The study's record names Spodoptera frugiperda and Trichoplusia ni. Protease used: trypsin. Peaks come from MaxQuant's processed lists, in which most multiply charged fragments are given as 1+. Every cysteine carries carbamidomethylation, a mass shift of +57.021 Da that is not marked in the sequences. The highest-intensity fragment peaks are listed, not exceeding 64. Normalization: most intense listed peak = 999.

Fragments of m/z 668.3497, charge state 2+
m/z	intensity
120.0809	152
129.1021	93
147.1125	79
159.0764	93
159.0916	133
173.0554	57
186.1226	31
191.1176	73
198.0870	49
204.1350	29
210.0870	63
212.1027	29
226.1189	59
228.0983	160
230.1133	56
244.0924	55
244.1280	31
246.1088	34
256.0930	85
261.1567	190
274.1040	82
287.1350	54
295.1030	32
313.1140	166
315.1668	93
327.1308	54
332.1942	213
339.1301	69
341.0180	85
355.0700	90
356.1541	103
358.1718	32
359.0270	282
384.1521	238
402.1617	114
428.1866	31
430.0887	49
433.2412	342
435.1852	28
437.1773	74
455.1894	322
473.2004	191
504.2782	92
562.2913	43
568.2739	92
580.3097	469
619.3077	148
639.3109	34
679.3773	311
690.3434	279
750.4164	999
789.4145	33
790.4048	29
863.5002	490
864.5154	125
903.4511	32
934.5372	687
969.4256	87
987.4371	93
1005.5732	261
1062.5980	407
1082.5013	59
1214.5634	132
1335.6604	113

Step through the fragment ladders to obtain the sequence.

The uncharged mass of the precursor at m/z 668.3497 (2+) is 1334.685 Da.

Starting from water plus a proton (19.018), the y series reads from the C-terminus:
y1 147.1125: +128.0947 = K
y2 261.1567: +114.0442 = N
y3 332.1942: +71.0375 = A
y4 433.2412: +101.0470 = T
y5 580.3097: +147.0685 = F
y6 679.3773: +99.0676 = V
y7 750.4164: +71.0391 = A
y8 863.5002: +113.0838 = L/I
y9 934.5372: +71.0370 = A
y10 1005.5732: +71.0360 = A
y11 1062.5980: +57.0248 = G
From the final y ion to the whole peptide (MH+): 273.09 = a gap (could be S + W, in either order)

b series (read from the N-terminus; start 1.007, a proton):
b2 173.0554: +172.0481 = a gap (could be D + G, in either order)
b3 274.1040: +101.0486 = T
b? 402.1617: +128.0577 = a gap (could be Q, or A + G, in either order)
b? 473.2004: +71.0387 = A
b? 903.4511: +430.2507 = residues left unassigned

Together the steps give <gap 172.0481>TGAALAVFTANK, with each open stretch written as its mass. Mass does not tell L from I, so L stands for either.

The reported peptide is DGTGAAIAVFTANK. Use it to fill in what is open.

172.0481 Da is DG, whose residues add up to 172.048.
Whole peptide: calculated 1334.683 Da, measured 1334.685.

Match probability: 99%
Peak assignments:
| m/z | ion |
|---|---|
| 147.1125 | y1 |
| 261.1567 | y2 |
| 332.1942 | y3 |
| 433.2412 | y4 |
| 580.3097 | y5 |
| 679.3773 | y6 |
| 750.4164 | y7 |
| 863.5002 | y8 |
| 934.5372 | y9 |
| 1005.5732 | y10 |
| 1062.5980 | y11 |
| 173.0554 | b2 |
| 274.1040 | b3 |
| 402.1617 | b5 |
| 473.2004 | b6 |
| 903.4511 | b10 |
| 129.1021 | y1-H2O |
| 244.1280 | y2-NH3 |
| 315.1668 | y3-NH3 |
| 256.0930 | b3-H2O |
| 313.1140 | b4-H2O |
| 384.1521 | b5-H2O |
| 455.1894 | b6-H2O |
| 568.2739 | b7-H2O |
| 639.3109 | b8-H2O |
| 246.1088 | a3 |
| 159.0764 | internal-GT |
| 212.1027 | internal-TGA-H2O |
| 230.1133 | internal-TGA |
| 287.1350 | internal-TAN |
| 120.0809 | imm(F) |